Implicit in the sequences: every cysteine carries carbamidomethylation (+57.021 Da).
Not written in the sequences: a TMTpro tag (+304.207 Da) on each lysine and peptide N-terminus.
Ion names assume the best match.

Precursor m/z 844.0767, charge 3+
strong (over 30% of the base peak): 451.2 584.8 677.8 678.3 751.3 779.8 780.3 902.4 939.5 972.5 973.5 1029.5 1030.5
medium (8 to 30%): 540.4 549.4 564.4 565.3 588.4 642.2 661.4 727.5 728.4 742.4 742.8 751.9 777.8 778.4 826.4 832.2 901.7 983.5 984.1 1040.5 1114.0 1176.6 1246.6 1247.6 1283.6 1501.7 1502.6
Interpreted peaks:
549.4 b7++
584.8 b8++
588.4 y5
677.8 b10++
742.4 b11-H2O++
751.3 b11++
779.8 b12++
939.5 b5
972.5 y9
973.5 y9 13C
1029.5 y10
1030.5 y10 13C
1114.0 b19++
1176.6 y11
1247.6 y12
1283.6 b9
1501.7 b11
Top hit: MFQEVSAADAFGPGTEGQVER
Certainty: 90%
Modifications: only the fixed ones
Molecular formula: C103[13C]7H169N27[15N]2O37S
Precursor mass error: -1.9 ppm
Intensity explained: 53%
Bonds covered: 9 of 20
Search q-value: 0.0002
Protein match: Interleukin-6 receptor subunit beta (IL6ST, P40189)
Order not fixed by the main ion series: M1-V5, S6-A7, P13-E16, G17-V19, E20-R21

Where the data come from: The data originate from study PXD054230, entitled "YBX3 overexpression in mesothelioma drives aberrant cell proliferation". Sample from Homo sapiens. The sample: material: cultured cells; mixed conditions: mesothelioma patient-derived cell lines 7T, 8T, 13T and healthy primary control cells. Enzyme used for proteolysis: trypsin. Tandem mass spectra were obtained on Orbitrap Fusion Lumos by means of CID fragmentation. MS2 resolution: low (0.5 m/z tolerance).